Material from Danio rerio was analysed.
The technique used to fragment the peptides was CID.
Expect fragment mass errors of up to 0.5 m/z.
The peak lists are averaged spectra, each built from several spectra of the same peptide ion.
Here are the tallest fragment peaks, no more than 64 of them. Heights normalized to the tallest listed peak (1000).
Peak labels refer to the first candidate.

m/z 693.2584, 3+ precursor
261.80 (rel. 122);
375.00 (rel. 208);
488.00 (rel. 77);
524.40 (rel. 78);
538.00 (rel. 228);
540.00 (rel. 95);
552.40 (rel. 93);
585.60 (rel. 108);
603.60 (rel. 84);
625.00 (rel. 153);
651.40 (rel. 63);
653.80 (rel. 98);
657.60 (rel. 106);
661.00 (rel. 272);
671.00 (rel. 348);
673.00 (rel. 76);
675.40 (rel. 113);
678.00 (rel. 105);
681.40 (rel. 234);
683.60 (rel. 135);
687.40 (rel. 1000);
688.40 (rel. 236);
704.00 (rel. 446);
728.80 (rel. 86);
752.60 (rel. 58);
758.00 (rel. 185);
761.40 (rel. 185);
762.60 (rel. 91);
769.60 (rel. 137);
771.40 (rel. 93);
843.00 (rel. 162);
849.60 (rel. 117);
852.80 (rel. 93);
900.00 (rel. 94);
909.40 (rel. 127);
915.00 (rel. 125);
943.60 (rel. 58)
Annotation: 261.80 -> y2+ +SR; 375.00 -> y3+ +L; 538.00 -> y4+ +Y; 625.00 -> y5+ +S; 488.00 -> y8++ +DM[Oxidation]S; 603.60 -> y10++ +C[Carbamidomethyl]A; 661.00 -> y11++ +D; 704.00 -> y12++ +S; 769.60 -> y13++ +M; 849.60 -> y14++ +C[Carbamidomethyl]; 540.00 -> b4+; 671.00 -> b5+ +M; 758.00 -> b6+ +S; 552.40 -> b9++ +DC[Carbamidomethyl]A; 683.60 -> b11++ +DM[Oxidation]; 651.40 -> y11-H2O++; 843.00 -> b14-H2O++; 687.40 -> prec-H2O+++
Peptide call: SYEC[Carbamidomethyl]MSDC[Carbamidomethyl]ADM[Oxidation]SSYLSR - strong, 95% or SYEC[Carbamidomethyl]M[Oxidation]SDC[Carbamidomethyl]ADMSSYLSR - very weak, 5%
Chemical formula: C81H124N22O34S4; Monoisotopic mass: 2076.7533 Da; Bond coverage: 11 of 16; Order taken from the database: S1-E3, C8-A9, D10-M11, S16-R17